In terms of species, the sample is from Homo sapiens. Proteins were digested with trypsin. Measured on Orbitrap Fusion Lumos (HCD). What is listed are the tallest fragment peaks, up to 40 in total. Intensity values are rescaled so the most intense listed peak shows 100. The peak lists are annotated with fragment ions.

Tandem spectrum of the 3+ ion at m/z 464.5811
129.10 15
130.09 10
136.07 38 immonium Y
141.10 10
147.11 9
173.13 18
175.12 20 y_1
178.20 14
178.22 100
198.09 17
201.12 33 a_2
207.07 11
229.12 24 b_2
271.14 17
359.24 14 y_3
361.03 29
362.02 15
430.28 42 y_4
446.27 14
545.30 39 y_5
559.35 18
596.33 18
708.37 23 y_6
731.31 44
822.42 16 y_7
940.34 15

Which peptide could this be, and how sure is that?
  VEVK(+114.04)NYDAALR (confidence 99%)

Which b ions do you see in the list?
b2.

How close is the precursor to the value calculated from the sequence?
The error is +0.7 ppm relative to the theoretical m/z of 464.5808.